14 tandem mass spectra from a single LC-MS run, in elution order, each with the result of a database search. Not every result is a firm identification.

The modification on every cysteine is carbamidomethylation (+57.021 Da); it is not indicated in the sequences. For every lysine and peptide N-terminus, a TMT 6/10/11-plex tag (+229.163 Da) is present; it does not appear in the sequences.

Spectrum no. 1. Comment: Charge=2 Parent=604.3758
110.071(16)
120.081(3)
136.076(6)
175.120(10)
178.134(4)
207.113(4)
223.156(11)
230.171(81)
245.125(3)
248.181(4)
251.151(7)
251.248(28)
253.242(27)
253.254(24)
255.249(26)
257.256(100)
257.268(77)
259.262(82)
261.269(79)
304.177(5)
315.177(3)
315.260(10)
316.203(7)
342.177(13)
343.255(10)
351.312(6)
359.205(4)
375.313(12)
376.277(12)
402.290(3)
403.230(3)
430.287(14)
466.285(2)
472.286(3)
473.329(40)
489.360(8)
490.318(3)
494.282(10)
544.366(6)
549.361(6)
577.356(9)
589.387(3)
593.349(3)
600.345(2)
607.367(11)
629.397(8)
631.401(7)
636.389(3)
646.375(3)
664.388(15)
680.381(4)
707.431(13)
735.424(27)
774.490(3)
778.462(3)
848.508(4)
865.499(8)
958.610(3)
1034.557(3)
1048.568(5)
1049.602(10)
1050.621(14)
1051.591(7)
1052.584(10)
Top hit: ISFSAPK (45%)
Ions assigned:
immonium F: 120.081
whole tag: 230.171
a1: 315.260
y4²⁺: 316.203
b1: 343.255
y1: 376.277
a2: 402.290
b2: 430.287
y2: 473.329
y3: 544.366
a3: 549.361
b3: 577.356
y4: 631.401
a4: 636.389
b4-H2O: 646.375
b4: 664.388
a5: 707.431
b5: 735.424
y5: 778.462
y6: 865.499

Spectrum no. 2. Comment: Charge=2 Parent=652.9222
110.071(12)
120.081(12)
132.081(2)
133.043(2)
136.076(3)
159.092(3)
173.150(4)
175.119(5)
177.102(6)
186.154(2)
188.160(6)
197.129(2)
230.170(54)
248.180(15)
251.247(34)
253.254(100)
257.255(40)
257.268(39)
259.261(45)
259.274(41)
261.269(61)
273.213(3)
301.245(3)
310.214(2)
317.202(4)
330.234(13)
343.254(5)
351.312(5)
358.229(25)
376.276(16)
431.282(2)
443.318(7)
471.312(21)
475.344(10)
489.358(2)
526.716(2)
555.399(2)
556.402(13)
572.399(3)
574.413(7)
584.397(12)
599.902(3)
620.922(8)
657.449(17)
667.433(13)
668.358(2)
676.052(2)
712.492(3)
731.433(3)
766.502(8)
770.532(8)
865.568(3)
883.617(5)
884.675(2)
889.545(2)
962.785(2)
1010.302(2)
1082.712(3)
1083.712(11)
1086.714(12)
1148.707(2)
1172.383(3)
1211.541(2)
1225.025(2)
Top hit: QLIM(+15.99)VVK (75%)
Ions assigned:
whole tag: 230.170
a1: 330.234
b1: 358.229
y1: 376.276
a2: 443.318
b2: 471.312
y2: 475.344
a3: 556.402
y3: 574.413
b3: 584.397
prec-CH4SO²⁺: 620.922
y4-CH4SO: 657.449
b4-CH4SO: 667.433
b4: 731.433
b5-CH4SO: 766.502
y5-CH4SO: 770.532
b6-CH4SO: 865.568
y6-CH4SO: 883.617

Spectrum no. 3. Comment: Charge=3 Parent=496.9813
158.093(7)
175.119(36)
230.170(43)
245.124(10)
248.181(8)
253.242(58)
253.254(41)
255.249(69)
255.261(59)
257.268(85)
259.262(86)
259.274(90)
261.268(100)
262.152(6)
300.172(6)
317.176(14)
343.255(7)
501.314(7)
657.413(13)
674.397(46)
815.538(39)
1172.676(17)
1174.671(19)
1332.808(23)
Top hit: LKDWLISR (90%)
Mods: only the fixed ones; Theoretical neutral mass: 1487.9230 Da; Precursor mass error: -0.6 ppm; Residues the ladder does not order: K2-D3
Ions assigned:
y1-NH3: 158.093
y1: 175.119
whole tag: 230.170
y2-NH3: 245.124
y2: 262.152
b1: 343.255
b4²⁺: 501.314
y5: 674.397
b3: 815.538

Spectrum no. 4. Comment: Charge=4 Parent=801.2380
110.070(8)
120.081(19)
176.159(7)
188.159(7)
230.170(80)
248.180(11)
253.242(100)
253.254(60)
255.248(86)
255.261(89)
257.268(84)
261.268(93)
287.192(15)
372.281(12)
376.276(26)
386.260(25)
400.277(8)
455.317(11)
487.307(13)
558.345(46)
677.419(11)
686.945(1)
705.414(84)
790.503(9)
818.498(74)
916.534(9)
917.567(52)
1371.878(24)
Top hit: GISAFLVPKPTEGLSLGVKEDK (90%)
Mods: only the fixed ones; Theoretical neutral mass: 3200.9196 Da; Precursor mass error: +1.0 ppm; Residues the ladder does not order: P8-K9, P10-D21
Ions assigned:
immonium F: 120.081
whole tag: 230.170
b1: 287.192
a2: 372.281
y1: 376.276
b2: 400.277
b3: 487.307
b4: 558.345
a5: 677.419
b5: 705.414
a6: 790.503
b6: 818.498
b7: 917.567
b9: 1371.878

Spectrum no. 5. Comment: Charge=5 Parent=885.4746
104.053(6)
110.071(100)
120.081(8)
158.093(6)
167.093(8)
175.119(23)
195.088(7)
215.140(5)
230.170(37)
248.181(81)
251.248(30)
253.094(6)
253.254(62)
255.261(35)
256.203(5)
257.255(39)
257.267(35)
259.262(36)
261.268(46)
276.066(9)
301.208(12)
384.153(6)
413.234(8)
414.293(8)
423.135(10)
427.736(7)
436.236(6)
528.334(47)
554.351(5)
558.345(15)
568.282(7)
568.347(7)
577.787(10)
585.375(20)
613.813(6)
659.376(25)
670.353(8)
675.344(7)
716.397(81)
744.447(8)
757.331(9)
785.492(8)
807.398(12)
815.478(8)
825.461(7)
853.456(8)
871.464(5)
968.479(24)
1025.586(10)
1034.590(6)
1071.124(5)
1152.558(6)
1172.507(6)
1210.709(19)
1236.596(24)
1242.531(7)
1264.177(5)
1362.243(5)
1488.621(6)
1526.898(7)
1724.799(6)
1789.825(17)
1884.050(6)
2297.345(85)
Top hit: no confident match

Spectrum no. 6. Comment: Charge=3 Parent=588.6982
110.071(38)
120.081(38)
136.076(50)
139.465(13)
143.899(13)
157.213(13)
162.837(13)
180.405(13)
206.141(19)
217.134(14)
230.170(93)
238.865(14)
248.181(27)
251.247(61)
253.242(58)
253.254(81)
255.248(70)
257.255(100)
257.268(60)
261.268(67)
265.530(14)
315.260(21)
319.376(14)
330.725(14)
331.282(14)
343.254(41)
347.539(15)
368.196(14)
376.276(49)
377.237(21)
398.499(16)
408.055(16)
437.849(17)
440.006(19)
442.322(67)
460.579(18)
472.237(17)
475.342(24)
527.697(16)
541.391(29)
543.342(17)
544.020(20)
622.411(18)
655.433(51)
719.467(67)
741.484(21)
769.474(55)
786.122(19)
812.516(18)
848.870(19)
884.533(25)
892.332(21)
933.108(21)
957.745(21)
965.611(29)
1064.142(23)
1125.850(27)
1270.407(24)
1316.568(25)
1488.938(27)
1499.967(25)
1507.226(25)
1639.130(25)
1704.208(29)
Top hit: IVVNNLYPFVK (99%)
Mods: only the fixed ones; Theoretical neutral mass: 1763.0751 Da; Precursor mass error: -1.3 ppm; Residues the ladder does not order: L6-Y7
Ions assigned:
immonium F: 120.081
immonium Y: 136.076
whole tag: 230.170
a1: 315.260
b1: 343.254
y1: 376.276
b2: 442.322
y2: 475.342
b3: 541.391
y3: 622.411
b4: 655.433
y4: 719.467
a5: 741.484
b5: 769.474

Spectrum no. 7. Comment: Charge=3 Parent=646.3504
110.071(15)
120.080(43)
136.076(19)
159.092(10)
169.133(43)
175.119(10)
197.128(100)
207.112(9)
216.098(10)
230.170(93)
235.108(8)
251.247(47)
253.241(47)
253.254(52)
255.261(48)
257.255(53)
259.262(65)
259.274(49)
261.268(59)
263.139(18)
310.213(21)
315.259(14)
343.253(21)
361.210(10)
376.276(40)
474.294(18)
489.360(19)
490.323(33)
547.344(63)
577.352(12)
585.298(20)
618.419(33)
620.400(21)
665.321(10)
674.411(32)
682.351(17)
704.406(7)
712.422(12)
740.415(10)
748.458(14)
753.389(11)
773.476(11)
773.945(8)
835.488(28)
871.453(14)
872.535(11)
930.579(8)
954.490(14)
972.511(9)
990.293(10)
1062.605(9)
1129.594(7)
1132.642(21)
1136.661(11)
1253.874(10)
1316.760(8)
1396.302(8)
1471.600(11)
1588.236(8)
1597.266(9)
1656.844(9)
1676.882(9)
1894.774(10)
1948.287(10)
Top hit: FISYMTIVAPPSPER (90%)
Mods: only the fixed ones; Theoretical neutral mass: 1936.0331 Da; Precursor mass error: -1.9 ppm; Residues the ladder does not order: F1-I2, I7-V8, P11-E14
Ions assigned:
immonium F: 120.080
immonium Y: 136.076
y1: 175.119
whole tag: 230.170
b2: 490.323
b3: 577.352
y5: 585.298
y6-NH3: 665.321
y6: 682.351
a4: 712.422
b4: 740.415
y7: 753.389
b5: 871.453
b6-H2O: 954.490
b6: 972.511

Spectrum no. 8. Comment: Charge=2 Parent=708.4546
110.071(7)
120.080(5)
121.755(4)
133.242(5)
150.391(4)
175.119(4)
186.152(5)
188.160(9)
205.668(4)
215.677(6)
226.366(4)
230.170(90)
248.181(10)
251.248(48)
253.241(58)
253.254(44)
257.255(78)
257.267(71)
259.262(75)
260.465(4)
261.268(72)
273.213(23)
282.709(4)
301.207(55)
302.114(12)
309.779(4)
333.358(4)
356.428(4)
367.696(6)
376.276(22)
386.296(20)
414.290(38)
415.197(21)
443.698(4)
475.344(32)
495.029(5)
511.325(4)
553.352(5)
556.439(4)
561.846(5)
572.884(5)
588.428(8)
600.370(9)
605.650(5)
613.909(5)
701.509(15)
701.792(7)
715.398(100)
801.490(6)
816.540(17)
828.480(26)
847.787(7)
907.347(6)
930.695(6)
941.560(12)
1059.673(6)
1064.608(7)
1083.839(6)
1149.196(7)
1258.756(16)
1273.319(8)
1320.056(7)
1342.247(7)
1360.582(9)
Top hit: AIWDLIVK (95%)
Mods: only the fixed ones; Theoretical neutral mass: 1414.8954 Da; Precursor mass error: -0.5 ppm; Residues the ladder does not order: none
Ions assigned:
whole tag: 230.170
a1: 273.213
b1: 301.207
y1: 376.276
a2: 386.296
b2: 414.290
IWD internal: 415.197
y2: 475.344
y3: 588.428
b3: 600.370
y4: 701.509
b4: 715.398
y5: 816.540
b5: 828.480
b6: 941.560

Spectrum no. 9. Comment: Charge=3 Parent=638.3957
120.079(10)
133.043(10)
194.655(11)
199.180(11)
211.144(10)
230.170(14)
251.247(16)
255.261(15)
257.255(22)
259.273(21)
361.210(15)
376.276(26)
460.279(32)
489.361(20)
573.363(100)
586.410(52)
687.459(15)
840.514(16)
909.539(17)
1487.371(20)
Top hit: MVIPLGCLLTPIK (99%)
Mods: only the fixed ones; Theoretical neutral mass: 1912.1659 Da; Precursor mass error: -0.3 ppm; Residues the ladder does not order: P4-G6, C7-L9
Ions assigned:
immonium C(cam): 133.043
IP internal: 211.144
whole tag: 230.170
b1: 361.210
y1: 376.276
b2: 460.279
y2: 489.361
b3: 573.363
y3: 586.410
y4: 687.459
b6: 840.514

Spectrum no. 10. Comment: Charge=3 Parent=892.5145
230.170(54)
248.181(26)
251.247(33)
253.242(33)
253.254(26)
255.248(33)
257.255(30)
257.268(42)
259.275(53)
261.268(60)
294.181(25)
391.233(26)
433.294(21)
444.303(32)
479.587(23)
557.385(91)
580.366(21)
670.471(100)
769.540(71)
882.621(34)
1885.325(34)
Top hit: TLILVIPPPVYASDQAGMFGK (90%)
Mods: only the fixed ones; Theoretical neutral mass: 2674.5174 Da; Precursor mass error: +1.6 ppm; Residues the ladder does not order: T1-L2, P7-M18, G20-K21
Ions assigned:
whole tag: 230.170
PPV internal: 294.181
PPPV internal: 391.233
y2: 433.294
b2: 444.303
b3: 557.385
y3: 580.366
b4: 670.471
b5: 769.540
b6: 882.621

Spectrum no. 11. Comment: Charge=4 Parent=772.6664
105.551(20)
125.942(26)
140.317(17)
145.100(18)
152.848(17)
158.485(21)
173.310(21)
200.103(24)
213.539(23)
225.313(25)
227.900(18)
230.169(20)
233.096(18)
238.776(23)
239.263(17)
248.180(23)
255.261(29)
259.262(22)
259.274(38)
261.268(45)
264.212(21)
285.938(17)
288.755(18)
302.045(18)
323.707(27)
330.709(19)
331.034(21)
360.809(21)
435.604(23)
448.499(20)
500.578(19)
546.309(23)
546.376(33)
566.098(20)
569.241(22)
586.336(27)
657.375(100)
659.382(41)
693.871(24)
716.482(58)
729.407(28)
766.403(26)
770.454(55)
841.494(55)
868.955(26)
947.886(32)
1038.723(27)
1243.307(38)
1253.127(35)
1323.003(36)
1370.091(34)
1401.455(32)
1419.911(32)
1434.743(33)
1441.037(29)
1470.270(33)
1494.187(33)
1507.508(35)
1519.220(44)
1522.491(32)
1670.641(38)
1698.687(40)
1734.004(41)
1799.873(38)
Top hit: GEAVALAIAQMTTAVMATCDHGIVAK (60%)
Ions assigned:
whole tag: 230.169
y3: 546.376
b4: 586.336
b5: 657.375
y5: 716.482
b6: 770.454
b7: 841.494

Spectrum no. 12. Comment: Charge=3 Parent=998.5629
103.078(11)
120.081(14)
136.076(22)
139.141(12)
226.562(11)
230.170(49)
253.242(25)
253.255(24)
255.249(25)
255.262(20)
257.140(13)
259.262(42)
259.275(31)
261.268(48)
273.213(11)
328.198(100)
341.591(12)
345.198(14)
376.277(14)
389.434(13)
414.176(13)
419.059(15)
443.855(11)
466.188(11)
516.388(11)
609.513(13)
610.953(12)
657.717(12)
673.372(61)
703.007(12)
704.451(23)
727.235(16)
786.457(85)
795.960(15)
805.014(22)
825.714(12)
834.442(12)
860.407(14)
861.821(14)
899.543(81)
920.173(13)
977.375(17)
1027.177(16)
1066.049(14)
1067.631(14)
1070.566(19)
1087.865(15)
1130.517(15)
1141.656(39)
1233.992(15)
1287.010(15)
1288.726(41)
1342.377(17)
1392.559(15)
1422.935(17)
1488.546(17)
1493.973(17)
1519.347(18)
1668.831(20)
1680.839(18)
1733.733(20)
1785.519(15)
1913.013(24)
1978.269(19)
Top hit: DVTQLLIEFHAYPAVSYLSQLK (90%)
Mods: only the fixed ones; Theoretical neutral mass: 2992.6679 Da; Precursor mass error: -0.4 ppm; Residues the ladder does not order: V2-Q4, I7-F9, H10-V15, S16-L18, S19-L21
Ions assigned:
immonium F: 120.081
immonium Y: 136.076
whole tag: 230.170
b1: 345.198
y1: 376.277
EFH internal: 414.176
b4: 673.372
y4: 704.451
b5: 786.457
b6: 899.543
y7: 1067.631
b9: 1288.726

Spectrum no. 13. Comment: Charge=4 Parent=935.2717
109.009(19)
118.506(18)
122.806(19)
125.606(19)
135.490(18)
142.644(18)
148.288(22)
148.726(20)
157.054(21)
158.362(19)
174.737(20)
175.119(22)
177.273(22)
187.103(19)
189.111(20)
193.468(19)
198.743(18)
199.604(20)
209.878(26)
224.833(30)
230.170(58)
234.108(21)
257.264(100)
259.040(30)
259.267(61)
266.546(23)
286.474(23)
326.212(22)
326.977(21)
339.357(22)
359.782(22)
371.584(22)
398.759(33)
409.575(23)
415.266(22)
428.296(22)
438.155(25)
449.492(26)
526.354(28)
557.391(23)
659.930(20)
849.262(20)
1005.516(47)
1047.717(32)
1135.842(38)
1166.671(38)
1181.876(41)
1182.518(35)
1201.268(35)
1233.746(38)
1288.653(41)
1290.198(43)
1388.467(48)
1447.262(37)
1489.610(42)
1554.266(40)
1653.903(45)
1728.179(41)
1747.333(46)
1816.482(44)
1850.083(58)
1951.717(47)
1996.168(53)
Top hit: no peptide assigned

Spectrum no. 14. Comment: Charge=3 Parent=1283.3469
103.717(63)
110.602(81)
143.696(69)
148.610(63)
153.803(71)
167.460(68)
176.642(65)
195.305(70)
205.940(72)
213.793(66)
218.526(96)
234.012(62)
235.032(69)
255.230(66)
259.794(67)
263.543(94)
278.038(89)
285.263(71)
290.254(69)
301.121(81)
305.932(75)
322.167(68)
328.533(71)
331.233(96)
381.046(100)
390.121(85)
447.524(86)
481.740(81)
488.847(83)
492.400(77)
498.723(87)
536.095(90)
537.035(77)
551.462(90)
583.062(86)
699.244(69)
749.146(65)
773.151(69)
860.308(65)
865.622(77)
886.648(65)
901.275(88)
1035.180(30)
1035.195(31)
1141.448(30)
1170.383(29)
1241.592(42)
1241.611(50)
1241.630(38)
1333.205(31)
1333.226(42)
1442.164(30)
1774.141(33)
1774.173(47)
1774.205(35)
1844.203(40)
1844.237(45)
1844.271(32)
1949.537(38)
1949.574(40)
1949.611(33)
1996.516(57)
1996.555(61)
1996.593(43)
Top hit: no peptide assigned

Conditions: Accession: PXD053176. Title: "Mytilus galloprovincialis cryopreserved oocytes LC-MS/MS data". This one is from Mytilus galloprovincialis. Sample details: material: oocytes; multiplexed conditions: seawater control, DMSO 1.5 M, ethylene glycol 1.5 M, each cryoprotectant with flash freezing or monitored slow freezing; fraction: 8. The digest was prepared with trypsin. Data acquired on LTQ Orbitrap Elite.